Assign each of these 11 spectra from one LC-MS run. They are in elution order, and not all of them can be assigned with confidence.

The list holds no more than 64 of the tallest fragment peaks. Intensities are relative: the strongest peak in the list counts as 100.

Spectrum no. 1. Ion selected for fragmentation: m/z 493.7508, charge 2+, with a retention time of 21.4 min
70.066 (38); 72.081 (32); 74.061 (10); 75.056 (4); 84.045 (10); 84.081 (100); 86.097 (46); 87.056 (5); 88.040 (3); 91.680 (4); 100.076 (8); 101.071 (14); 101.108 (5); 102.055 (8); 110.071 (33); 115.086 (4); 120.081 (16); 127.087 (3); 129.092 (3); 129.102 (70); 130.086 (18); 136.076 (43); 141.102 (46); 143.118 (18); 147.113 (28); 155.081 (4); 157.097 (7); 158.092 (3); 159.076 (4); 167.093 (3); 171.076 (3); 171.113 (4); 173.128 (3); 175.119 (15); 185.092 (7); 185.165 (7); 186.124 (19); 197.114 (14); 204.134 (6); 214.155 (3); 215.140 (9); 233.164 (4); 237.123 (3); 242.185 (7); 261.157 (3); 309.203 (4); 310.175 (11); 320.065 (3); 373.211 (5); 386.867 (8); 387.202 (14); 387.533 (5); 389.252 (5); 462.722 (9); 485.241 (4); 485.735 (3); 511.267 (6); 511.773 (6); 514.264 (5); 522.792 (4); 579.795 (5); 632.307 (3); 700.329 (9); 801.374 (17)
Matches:
- [Carbamidomethyl]-KTGEGFYK (prob. 80%)
- K[Carbamidomethyl]TGEGFYK (prob. 5%)
The site of the modification is ambiguous.
Fragment assignments (top candidate): 84.081 [imm. K-NH3], 129.102 [y1-H2O], 136.076 [imm. Y], 147.113 [y1], 186.124 [b1], 130.086 [y1-NH3], 801.374 [y7], 120.081 [imm. F], 310.175 [y2], 84.045 [imm. E-H2O], 74.061 [imm. T], 700.329 [y6], 102.055 [imm. E], 514.264 [y4], 101.108 [imm. K], 485.241 [precursor-NH3++], 237.123 [b4++]

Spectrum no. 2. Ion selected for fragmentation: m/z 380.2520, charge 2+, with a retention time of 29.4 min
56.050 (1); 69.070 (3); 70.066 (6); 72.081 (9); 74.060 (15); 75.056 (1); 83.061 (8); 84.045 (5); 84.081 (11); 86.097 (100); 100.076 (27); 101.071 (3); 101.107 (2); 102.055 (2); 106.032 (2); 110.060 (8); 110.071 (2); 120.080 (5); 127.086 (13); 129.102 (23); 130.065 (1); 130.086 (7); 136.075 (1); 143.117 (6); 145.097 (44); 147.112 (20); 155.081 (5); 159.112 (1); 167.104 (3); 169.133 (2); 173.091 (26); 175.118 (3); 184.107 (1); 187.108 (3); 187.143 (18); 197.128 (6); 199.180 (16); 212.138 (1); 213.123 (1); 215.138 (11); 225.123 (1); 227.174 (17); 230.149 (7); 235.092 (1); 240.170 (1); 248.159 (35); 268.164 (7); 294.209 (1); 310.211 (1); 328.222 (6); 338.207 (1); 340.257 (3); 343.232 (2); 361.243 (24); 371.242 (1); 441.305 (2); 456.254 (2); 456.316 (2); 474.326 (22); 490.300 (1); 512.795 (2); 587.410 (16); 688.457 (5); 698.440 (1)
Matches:
- ATIILTK (prob. 99%)
Chemical formula: C35H66N8O10
Calculated monoisotopic mass: 758.4902 Da
Precursor error: -1.0 ppm
Share of listed intensity explained: 78%
Fragment assignments: 86.097 [imm. L/I], 145.097 [a2], 248.159 [y2], 173.091 [b2], 361.243 [y3], 129.102 [y1-H2O], 474.326 [y4], 147.112 [y1], 187.143 [int(TI-CO)], 227.174 [int(II)], 587.410 [y5], 199.180 [int(II-CO)], 74.060 [imm. T], 84.081 [imm. K-NH3], 215.138 [int(TI)], 268.164 [b3-H2O], 130.086 [y1-NH3], 230.149 [y2-H2O], 197.128 [int(TI-H2O)], 328.222 [int(TII)], 688.457 [y6], 155.081 [b2-H2O], 340.257 [int(IIL)], 343.232 [y3-H2O], 441.305 [int(TIIL)], 101.107 [imm. K], 456.316 [y4-H2O], 310.211 [int(TII-H2O)], 294.209 [y5++], 371.242 [precursor-H2O++]

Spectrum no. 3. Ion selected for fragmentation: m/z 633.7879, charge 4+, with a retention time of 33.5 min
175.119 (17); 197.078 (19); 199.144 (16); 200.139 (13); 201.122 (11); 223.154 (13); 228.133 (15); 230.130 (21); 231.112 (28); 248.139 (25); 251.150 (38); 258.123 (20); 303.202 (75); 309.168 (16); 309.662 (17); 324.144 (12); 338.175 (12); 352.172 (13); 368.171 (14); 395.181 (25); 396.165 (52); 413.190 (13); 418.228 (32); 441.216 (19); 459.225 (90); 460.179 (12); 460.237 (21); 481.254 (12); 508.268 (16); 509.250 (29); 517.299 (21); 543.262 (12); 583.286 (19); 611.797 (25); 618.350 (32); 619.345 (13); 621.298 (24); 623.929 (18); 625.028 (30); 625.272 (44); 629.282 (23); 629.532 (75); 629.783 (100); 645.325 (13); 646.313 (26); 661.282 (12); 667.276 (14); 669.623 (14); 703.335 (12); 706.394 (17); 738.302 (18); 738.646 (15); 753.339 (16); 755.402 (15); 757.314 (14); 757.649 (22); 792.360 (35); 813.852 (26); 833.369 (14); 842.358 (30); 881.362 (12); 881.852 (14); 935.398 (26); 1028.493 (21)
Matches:
- QFHLHWGSSDDHGSE[Carbamidomethyl]HTVDGVK (prob. 40%)
- QFHLHWGSSDDH[Carbamidomethyl]GSEHTVDGVK (prob. 20%)
- QFHLHWGSSDDHGSEH[Carbamidomethyl]TVDGVK (prob. 10%)
The site of the modification is ambiguous.
Fragment assignments (top candidate): 629.783 [precursor-NH3++++ M+1], 629.532 [precursor-NH3++++], 303.202 [y3], 396.165 [b3-NH3], 251.150 [int(HL)], 618.350 [y6], 418.228 [y4], 842.358 [y16++], 509.250 [b4-NH3], 813.852 [y15++], 646.313 [b5-NH3], 935.398 [y17++], 248.139 [a2], 395.181 [b3-H2O], 611.797 [y11++], 629.282 [precursor-H2O++++], 1028.493 [y9], 517.299 [y5], 258.123 [b2-H2O], 623.929 [y17+++], 508.268 [b4-H2O], 755.402 [y7], 833.369 [y16-H2O++], 669.623 [y18+++], 645.325 [b5-H2O], 223.154 [int(HL-CO)], 413.190 [b3], 324.144 [int(HW)], 543.262 [y10++], 201.122 [int(TV)]

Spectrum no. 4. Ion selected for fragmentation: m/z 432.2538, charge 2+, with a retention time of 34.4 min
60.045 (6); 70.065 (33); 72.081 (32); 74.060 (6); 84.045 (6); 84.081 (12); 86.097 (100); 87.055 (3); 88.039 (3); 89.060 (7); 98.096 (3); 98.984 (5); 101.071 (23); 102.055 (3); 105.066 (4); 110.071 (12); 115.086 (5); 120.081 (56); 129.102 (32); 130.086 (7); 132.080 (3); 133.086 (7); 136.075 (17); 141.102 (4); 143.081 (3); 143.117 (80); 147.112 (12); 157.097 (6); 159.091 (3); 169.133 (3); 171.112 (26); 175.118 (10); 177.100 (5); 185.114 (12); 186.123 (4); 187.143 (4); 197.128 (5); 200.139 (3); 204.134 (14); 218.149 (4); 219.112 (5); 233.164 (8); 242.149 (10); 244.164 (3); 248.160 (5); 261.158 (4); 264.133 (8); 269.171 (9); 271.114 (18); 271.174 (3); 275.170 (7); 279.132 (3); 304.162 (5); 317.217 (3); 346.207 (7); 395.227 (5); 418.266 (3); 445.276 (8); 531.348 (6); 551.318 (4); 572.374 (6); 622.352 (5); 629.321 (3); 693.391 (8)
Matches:
- GLAAGVFTK (prob. 80%)
Fragment assignments: 86.097 [imm. L/I], 143.117 [a2], 120.081 [imm. F], 129.102 [y1-H2O], 72.081 [imm. V], 171.112 [b2], 147.112 [y1], 84.081 [imm. K-NH3], 242.149 [b3], 693.391 [y7], 130.086 [y1-NH3], 74.060 [imm. T], 157.097 [int(GV)], 622.352 [y6], 248.160 [y2], 115.086 [int(AA-CO)], 395.227 [y3], 304.162 [int(GVF)], 551.318 [y5], 143.081 [int(AA)]

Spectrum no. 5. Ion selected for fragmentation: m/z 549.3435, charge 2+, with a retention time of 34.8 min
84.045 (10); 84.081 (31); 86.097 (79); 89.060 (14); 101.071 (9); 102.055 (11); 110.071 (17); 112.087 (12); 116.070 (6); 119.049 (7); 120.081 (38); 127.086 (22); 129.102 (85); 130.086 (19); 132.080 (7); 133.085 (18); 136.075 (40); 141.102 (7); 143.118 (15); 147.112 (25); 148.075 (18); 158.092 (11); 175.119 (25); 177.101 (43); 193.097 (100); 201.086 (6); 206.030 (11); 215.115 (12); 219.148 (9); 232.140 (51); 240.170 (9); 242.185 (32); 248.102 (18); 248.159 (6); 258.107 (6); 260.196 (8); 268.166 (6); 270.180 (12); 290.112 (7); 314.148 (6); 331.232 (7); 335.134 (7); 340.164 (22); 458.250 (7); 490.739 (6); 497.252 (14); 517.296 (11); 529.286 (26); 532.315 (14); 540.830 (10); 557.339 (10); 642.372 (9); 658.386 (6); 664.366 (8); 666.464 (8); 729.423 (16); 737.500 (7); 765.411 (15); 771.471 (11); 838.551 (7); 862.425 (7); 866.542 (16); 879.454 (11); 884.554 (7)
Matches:
- [Carbamidomethyl]-RIILLAEGR (prob. 75%)
Fragment assignments: 86.097 [imm. L/I], 232.140 [y2], 175.119 [y1], 866.542 [b7], 112.087 [imm. R-NH3], 215.115 [y2-NH3], 158.092 [y1-NH3], 771.471 [y7], 102.055 [imm. E], 84.045 [imm. E-H2O], 540.830 [precursor-NH3++], 666.464 [b5], 737.500 [b6], 838.551 [a7], 884.554 [y8], 658.386 [y6], 258.107 [int(AEG)]

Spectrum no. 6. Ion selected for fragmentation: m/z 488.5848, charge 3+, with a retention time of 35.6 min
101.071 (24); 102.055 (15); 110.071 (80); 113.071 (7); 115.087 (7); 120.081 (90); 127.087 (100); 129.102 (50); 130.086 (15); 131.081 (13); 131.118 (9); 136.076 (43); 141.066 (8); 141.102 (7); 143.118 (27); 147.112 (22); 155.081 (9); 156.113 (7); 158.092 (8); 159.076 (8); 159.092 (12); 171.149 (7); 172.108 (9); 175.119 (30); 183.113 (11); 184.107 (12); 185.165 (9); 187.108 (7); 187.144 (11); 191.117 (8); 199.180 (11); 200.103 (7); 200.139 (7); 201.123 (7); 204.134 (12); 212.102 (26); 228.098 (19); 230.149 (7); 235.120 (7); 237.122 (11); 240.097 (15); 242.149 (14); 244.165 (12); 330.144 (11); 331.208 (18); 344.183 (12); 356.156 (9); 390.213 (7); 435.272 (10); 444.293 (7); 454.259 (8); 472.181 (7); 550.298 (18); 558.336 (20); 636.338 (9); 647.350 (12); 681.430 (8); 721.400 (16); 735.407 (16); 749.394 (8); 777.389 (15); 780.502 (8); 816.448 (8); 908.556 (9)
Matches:
- [Carbamidomethyl]-RIFSSEHDIFR (prob. 35%)
- RIFSSE[Carbamidomethyl]HDIFR (prob. 5%)
The site of the modification is ambiguous.
Fragment assignments (top candidate): 120.081 [imm. F], 110.071 [imm. H], 175.119 [y1], 550.298 [y4], 102.055 [imm. E], 777.389 [b6], 344.183 [y5++], 435.272 [y3], 749.394 [a6], 158.092 [y1-NH3]

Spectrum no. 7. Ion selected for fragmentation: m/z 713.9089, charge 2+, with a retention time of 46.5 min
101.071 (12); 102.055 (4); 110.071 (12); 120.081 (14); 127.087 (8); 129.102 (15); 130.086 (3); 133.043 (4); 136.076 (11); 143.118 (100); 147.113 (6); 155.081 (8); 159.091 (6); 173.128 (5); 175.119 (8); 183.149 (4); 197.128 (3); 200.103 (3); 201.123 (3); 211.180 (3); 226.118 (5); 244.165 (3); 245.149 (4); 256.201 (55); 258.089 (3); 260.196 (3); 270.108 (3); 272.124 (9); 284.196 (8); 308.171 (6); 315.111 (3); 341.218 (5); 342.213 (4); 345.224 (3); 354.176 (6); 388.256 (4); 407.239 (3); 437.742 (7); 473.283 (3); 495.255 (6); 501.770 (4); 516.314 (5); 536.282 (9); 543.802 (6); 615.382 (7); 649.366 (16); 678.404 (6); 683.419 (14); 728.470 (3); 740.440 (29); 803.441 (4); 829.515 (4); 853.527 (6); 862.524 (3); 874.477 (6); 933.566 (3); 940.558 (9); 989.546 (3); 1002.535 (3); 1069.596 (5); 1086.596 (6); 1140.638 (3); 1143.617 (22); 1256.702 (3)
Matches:
- [Carbamidomethyl]-ILGPC[Carbamidomethyl]TIVQGALK (prob. 80%)
- [Carbamidomethyl]-ILGPC[Carbamidomethyl]TLVQGALK (prob. 10%)
These differ only by I and L, which have the same mass.
Fragment assignments (top candidate): 143.118 [a1], 256.201 [a2], 1143.617 [y11], 129.102 [y1-H2O], 101.071 [imm. Q], 155.081 [int(GP)], 284.196 [b2], 127.087 [int(GP-CO)], 615.382 [y6], 147.113 [y1], 543.802 [y10++], 1086.596 [y10], 341.218 [b3], 516.314 [y5], 829.515 [y8], 388.256 [y4], 133.043 [imm. C(cam)], 130.086 [y1-NH3], 1256.702 [y12], 315.111 [int(GPC[Carbamidomethyl])], 258.089 [int(PC[Carbamidomethyl])], 260.196 [y2], 728.470 [y7], 989.546 [y9]

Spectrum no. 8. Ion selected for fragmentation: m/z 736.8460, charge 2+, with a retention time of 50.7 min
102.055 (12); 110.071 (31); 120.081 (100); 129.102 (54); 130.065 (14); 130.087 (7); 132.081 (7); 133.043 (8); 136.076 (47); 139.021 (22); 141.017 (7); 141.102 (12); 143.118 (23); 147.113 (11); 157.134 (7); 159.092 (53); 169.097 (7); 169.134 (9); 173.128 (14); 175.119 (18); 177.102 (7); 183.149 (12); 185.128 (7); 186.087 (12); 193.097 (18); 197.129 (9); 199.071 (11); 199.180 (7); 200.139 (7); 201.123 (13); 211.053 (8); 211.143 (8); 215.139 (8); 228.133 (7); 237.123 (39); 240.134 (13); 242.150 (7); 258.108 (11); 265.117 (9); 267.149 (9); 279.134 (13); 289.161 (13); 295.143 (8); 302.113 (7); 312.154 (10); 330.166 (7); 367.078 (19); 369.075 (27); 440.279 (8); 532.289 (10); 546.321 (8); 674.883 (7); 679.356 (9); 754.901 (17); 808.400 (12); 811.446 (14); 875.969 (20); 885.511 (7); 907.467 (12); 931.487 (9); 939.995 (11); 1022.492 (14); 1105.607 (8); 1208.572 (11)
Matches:
- TYWDVEFPRPY (prob. 98%)
Chemical formula: C72H93N15O19
Calculated monoisotopic mass: 1471.6772 Da
Precursor error: +0.2 ppm
Share of listed intensity explained: 35%
Fragment assignments: 120.081 [imm. F], 159.092 [imm. W], 136.076 [imm. Y], 237.123 [a2], 1022.492 [y8], 279.134 [y2], 808.400 [y6], 907.467 [y7], 102.055 [imm. E], 1208.572 [y9], 532.289 [y4], 679.356 [y5], 265.117 [b2]

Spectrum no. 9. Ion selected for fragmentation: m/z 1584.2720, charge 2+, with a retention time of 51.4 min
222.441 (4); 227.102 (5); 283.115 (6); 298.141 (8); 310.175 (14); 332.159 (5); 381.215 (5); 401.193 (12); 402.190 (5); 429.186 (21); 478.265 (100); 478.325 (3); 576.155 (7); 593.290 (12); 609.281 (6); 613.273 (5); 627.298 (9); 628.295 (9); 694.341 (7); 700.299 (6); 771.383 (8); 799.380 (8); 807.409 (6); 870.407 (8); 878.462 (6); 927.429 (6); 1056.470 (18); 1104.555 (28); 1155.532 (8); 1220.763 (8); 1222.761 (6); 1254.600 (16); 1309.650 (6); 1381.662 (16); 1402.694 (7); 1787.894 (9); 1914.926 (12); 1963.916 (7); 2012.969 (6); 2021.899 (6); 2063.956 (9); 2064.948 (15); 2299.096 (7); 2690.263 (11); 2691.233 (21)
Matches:
- SFGHPSSVAGEVVFNTGLGGYPEALTDPAYK (prob. 99%)
Chemical formula: C144H211N35O46
Calculated monoisotopic mass: 3166.5247 Da
Precursor error: +1.5 ppm
Share of listed intensity explained: 73%
Fragment assignments: 478.265 [y4], 1104.555 [y10], 429.186 [b4], 1056.470 [b11], 1381.662 [y13], 1254.600 [b13], 2064.948 [b21 M+1], 310.175 [y2], 593.290 [y5], 401.193 [a4], 2690.263 [b27], 2063.956 [b21], 627.298 [int(PEALTD)], 799.380 [b8], 1155.532 [b12], 298.141 [int(PEA)], 870.407 [b9], 694.341 [y6], 807.409 [y7], 927.429 [b10], 2012.969 [y19], 878.462 [y8], 700.299 [b7], 332.159 [int(PAY)], 227.102 [int(PE)], 613.273 [b6], 381.215 [y3]

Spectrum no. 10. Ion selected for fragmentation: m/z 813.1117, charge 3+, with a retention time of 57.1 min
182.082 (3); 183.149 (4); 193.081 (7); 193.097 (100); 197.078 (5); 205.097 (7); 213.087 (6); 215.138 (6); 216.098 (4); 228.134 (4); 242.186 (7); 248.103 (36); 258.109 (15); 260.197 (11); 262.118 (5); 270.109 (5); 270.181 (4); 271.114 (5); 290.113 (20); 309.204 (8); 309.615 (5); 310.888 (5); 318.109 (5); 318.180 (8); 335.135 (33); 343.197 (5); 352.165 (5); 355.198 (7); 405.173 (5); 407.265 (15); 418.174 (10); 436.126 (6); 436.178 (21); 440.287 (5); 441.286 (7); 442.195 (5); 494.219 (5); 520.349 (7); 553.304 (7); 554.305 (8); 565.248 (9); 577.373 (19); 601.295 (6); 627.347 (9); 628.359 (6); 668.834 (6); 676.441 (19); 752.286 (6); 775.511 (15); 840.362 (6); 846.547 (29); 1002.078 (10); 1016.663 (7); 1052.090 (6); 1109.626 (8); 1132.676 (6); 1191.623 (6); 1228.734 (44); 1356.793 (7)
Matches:
- [Carbamidomethyl]-YNTFGEALKQPDGIAVVGIFLK (prob. 70%)
Fragment assignments: 193.097 [a1], 1228.734 [y12], 335.135 [b2], 846.547 [y8], 436.178 [b3], 676.441 [y6], 577.373 [y5], 258.109 [int(GEA)], 775.511 [y7], 407.265 [y3], 260.197 [y2], 418.174 [b3-H2O], 565.248 [b4-H2O], 318.180 [int(GIF)], 441.286 [int(ALKQ)], 1356.793 [y13], 1016.663 [y10], 205.097 [int(FG)], 520.349 [y4], 242.186 [y2-H2O], 1052.090 [y20++], 840.362 [b7], 752.286 [b6-NH3], 213.087 [int(PD)], 318.109 [b2-NH3], 270.109 [int(PDG)], 216.098 [int(NT)], 270.181 [int(AVV)]

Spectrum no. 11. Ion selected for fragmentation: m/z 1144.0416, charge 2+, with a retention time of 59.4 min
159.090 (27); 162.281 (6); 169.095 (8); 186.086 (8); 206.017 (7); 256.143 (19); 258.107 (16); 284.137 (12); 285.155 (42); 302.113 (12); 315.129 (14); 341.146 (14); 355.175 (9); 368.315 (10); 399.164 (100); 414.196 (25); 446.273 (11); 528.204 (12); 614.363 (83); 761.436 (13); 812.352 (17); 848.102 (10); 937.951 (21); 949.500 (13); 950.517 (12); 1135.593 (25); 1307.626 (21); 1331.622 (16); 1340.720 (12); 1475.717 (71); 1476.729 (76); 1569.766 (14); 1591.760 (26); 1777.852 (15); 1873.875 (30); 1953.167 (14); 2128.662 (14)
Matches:
- VGQEPWDPAGDWSTFPAWLK (prob. 90%)
Chemical formula: C109H147N25O30
Calculated monoisotopic mass: 2286.0746 Da
Precursor error: -2.6 ppm
Share of listed intensity explained: 79%
Fragment assignments: 399.164 [int(PWD)], 614.363 [y5], 1476.729 [y13 M+1], 1475.717 [y13], 285.155 [b3], 1873.875 [y16], 159.090 [imm. W], 1135.593 [y9], 414.196 [b4], 1307.626 [y11], 256.143 [int(PW-CO)], 812.352 [b7], 258.107 [int(QE)], 315.129 [int(GQE)], 341.146 [int(DPAG)], 761.436 [y6], 949.500 [y8], 302.113 [int(WD)], 528.204 [int(EPWD)], 284.137 [int(PW)], 446.273 [y3], 355.175 [int(PAW)], 186.086 [int(GQ)], 169.095 [int(PA)]

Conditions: Runs compare knockout and wild-type samples across two acquisition batches. The later batch pairs liver and lung samples from individual knockout and wild-type animals; the earlier batch splits samples into H and L groups. Recorded for this sample: material: liver. The peptides come from proteins digested with trypsin. Peptide fragmentation: HCD.